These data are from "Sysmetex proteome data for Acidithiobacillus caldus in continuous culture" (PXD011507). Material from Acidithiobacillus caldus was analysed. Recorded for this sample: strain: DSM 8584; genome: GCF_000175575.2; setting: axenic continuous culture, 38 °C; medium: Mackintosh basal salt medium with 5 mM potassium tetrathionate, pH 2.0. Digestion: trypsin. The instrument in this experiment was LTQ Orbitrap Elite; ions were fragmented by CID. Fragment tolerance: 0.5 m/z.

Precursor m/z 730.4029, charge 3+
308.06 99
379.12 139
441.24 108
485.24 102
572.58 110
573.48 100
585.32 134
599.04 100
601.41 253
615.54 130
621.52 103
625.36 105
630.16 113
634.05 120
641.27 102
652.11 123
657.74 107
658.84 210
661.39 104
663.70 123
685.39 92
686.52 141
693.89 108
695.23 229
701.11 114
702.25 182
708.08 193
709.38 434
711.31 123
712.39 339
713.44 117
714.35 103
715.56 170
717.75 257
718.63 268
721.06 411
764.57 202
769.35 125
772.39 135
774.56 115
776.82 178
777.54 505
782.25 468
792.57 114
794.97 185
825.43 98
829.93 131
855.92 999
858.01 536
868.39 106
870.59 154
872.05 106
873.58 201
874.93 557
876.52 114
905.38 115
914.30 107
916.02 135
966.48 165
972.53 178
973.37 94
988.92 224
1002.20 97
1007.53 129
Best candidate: LVDLPSFTPIVDQYGNAIVK
Probability: 90%
Formula: C102H161N23O30
Monoisotopic mass: 2188.1780 Da
Error: +4.1 ppm
Explained intensity: 22%
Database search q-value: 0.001
From protein: Probable periplasmic serine endoprotease DegP-like (BAE27_11610, A0A1E7YVL6)
Location: 57-76
Protein's organism: Acidithiobacillus caldus
Residues whose order the peaks leave open: L1-L4, P5-S6, P9-V11, D12-Q13, G15-A17, V19-K20
Peak identities: 601.41 y6 | 764.57 y7 +Y | 1007.53 y9 +DQ | 709.38 y13²⁺ | 874.93 y16²⁺ +PSF | 441.24 b4 | 625.36 b6 +PS | 772.39 b7 +F | 873.58 b8 +T | 794.97 b14²⁺ | 916.02 b17²⁺ +GNA | 972.53 b18²⁺ +I